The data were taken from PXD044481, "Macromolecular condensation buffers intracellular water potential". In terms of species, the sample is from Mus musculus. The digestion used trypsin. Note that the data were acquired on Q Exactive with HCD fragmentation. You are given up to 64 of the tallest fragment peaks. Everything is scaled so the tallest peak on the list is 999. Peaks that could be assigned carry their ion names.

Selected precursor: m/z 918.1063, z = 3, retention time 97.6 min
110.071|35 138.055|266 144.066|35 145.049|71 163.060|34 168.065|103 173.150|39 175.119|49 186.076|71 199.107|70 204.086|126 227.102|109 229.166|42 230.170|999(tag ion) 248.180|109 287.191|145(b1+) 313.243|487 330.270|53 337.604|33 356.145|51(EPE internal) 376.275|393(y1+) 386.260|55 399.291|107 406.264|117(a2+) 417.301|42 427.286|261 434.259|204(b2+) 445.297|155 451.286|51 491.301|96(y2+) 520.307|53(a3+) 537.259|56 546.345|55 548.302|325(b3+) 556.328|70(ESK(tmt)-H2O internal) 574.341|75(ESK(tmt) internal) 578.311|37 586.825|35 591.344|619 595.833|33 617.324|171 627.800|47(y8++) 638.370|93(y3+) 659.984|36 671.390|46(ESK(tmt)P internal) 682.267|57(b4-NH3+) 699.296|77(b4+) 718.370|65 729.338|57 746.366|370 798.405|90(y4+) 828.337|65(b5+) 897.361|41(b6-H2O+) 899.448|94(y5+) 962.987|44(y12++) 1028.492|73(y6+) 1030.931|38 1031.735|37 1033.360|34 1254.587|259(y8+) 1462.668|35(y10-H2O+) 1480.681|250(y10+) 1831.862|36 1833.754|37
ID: (tmt)-GFNC(triox)ESK(tmt)PEPEETC(cam)FDK(tmt) (good)
Mods: a TMT 6/10/11-plex tag on the N-terminus, trioxidation on C4, a TMT 6/10/11-plex tag on K7, carbamidomethylation on C14 and a TMT 6/10/11-plex tag on K17 | Calculated monoisotopic mass: 2751.2976 Da | Share of listed intensity explained: 48% | Backbone bonds with an ion: 13 of 16 | From protein: Fibronectin (Fn1, P11276) | Residues: 85-101 | Observed mass: 2751.297 Da